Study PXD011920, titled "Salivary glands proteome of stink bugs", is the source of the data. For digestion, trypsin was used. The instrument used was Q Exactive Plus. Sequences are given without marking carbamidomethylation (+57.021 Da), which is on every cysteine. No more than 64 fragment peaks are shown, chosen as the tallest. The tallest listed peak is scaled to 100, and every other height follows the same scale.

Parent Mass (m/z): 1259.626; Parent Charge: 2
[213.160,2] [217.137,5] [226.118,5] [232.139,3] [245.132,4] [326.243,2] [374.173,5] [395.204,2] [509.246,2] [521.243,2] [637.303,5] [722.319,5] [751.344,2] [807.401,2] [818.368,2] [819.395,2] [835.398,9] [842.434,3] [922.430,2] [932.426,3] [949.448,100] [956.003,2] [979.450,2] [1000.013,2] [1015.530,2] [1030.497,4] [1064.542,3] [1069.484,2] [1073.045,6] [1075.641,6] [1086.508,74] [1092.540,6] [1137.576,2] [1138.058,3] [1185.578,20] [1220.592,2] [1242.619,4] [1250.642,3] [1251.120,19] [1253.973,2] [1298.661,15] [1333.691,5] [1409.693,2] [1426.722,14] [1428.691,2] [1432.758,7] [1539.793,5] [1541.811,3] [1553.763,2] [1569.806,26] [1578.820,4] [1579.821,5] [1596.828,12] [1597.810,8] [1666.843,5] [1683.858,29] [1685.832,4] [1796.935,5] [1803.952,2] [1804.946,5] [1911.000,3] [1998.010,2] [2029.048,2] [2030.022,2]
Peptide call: MLEFSNISGLQLVHPTNQNYGR
Match confidence: very high
Formula: C110H172N32O34S
Matched intensity: 88%
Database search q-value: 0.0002
Observed mass: 2517.237 Da
Order not fixed by the main ion series: M1-L2, G21-R22
Fragment ions: y(2) 232.14, y(3) 395.20, y(4) 509.25, y(5) 637.30, y(6) 751.34, y(8) 949.45, y(9) 1086.51, y(10) 1185.58, y(11) 1298.66, y(12) 1426.72, y(13) 1539.79, y(14) 1596.83, y(15) 1683.86, y(15)^2 842.43, y(16) 1796.94, y(17) 1911.00, y(17)^2 956.00, y(18) 1998.01, y(19)^2 1073.05, y(20)^2 1137.58, b(2) 245.13, b(3) 374.17, b(4) 521.24, b(6) 722.32, b(7) 835.40, b(8) 922.43, b(9) 979.45, b(10) 1092.54, b(11) 1220.59, b(12) 1333.69, b(13) 1432.76, b(14) 1569.81, b(15) 1666.84, y(8)-NH3 932.43, y(9)-NH3 1069.48, y(12)-NH3 1409.69, y(14)-H2O 1578.82, y(14)-NH3 1579.82, y(19)-NH3^2 1064.54, b(7)-NH3 818.37, a(2) 217.14, a(7) 807.40, a(14) 1541.81, parent-H2O^2 1250.64, parent-NH3^2 1251.12, int. LV 213.16